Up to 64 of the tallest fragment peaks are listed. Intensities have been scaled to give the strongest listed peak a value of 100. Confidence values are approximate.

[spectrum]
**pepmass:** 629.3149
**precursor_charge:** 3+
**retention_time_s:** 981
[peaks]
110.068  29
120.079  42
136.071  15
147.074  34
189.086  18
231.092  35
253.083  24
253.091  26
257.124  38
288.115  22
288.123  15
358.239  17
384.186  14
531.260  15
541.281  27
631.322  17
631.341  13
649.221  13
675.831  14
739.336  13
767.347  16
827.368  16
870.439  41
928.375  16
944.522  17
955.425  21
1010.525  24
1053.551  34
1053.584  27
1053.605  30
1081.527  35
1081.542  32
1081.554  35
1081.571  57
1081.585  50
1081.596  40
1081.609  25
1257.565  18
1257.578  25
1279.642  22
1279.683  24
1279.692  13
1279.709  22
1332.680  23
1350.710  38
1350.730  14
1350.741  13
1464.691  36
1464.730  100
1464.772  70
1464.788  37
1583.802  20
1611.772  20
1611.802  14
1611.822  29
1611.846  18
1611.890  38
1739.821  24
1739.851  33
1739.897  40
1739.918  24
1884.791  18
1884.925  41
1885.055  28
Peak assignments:
147.074 y1+
253.091 b2+
1010.525 b9+
1081.554 b10+
541.281 b10++
1279.642 b12+
1350.710 b13+
675.831 b13++
1464.730 b14+
1611.802 b15+
1739.851 b16+
870.439 b16++
257.124 y2-H2O+
631.322 b12-H2O++
1332.680 b13-H2O+
110.068 a1+
1053.551 a10+
1583.802 a15+
384.186 int(PTAN)
531.260 int(PTANF)
120.079 immonium F
Candidates, best first: {"HDAVLRFNGAPTANFQQ": "almost certain"}
Mods: none | Chemical formula: C83H124N26O25 | Precursor mass error: -0.1 ppm | Matched intensity: 36% | Backbone bonds with an ion: 8 of 16 | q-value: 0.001 | Source protein: Beta-galactoside alpha-2,6-sialyltransferase 1 (ST6GAL1, P15907) | Organism: Homo sapiens | Measured neutral mass: 1884.923 Da | Order not shown by the fragments: H1-D2, A3-G9, P11-T12

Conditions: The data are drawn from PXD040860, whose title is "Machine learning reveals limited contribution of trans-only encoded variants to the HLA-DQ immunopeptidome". Species sampled: Homo sapiens. The sample: run type: fraction series; strain: IHW09060; material: HLA-homozygous B lymphoblastoid cells; medium: RPMI with 15% fetal bovine serum and sodium pyruvate; extract: HLA-DQ-bound peptides (SPVL3 antibody affinity eluate); fraction: RP-HPLC fraction 20. The samples were not digested with a protease. What were the spectra measured on? TripleTOF 5600.